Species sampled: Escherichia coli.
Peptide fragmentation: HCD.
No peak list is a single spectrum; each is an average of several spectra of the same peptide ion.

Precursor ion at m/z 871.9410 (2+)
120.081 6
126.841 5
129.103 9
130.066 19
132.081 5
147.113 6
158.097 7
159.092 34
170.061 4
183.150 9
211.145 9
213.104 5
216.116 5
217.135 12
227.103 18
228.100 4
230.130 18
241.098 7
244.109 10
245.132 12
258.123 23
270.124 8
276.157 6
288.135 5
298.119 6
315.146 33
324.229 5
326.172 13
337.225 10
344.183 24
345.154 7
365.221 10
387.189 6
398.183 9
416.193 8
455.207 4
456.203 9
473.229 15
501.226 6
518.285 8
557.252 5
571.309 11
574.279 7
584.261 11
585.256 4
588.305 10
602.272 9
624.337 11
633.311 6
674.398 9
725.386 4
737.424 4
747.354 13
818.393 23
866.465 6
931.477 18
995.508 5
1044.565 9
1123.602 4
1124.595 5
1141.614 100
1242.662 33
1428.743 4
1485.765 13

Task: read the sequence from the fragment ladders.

In neutral form, the 2+ precursor at m/z 871.9410 has a mass of 1741.867 Da.

y ladder, starting at 19.018 for water plus a proton, read from the C-terminus:
y1 147.113: +128.095 = K
y2 276.157: +129.044 = E
y4 518.285: +242.128 = possibly E + L/I, or K + N (order not shown)
y5 633.311: +115.026 = D
y6 747.354: +114.043 = N
y7 818.393: +71.039 = A
y8 931.477: +113.084 = L/I
y9 1044.565: +113.088 = L/I
y10 1141.614: +97.049 = P
y11 1242.662: +101.048 = T
y12 1428.743: +186.081 = W
y13 1485.765: +57.022 = G
What is left from the last y ion to MH+: 257.11 = possibly A + W, or E + Q (order not shown)

In the b series, reading runs from the N-terminus and begins at a proton (1.007):
b2 258.123: +257.116 = possibly A + W, or E + Q (order not shown)
b3 315.146: +57.023 = G
b4 501.226: +186.080 = W
b5 602.272: +101.046 = T

These steps get as far as [gap 257.116]GWTPLLAND[gap 242.128]EK, leaving the gaps open. Mass does not tell L from I, so L stands for either.

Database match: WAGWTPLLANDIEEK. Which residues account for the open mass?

The gap of 257.116 is WA, calculated 257.116.
The gap of 242.128 is IE, calculated 242.127.
Calculated mass 1741.868 Da; observed 1741.867 Da.

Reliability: near certain, 99%
Explained peaks:
ion	m/z
y1	147.113
y2	276.157
y4	518.285
y5	633.311
y6	747.354
y7	818.393
y8	931.477
y9	1044.565
y10	1141.614
y10++	571.309
y11	1242.662
y12	1428.743
y13	1485.765
b2	258.123
b3	315.146
b4	501.226
b5	602.272
y1-H2O	129.103
y3-H2O	387.189
y10-H2O	1123.602
y10-NH3	1124.595
b5-H2O	584.261
a2	230.130
a4	473.229
a5	574.279
internal PL-CO	183.150
internal PL	211.145
internal GW-CO	216.116
internal GW	244.109
internal WT-H2O	270.124
internal WT	288.135
internal PLL	324.229
internal GWT	345.154
internal AGWT	416.193
internal PLLAND	624.337
W immonium	159.092
b5-H2O isotope	585.256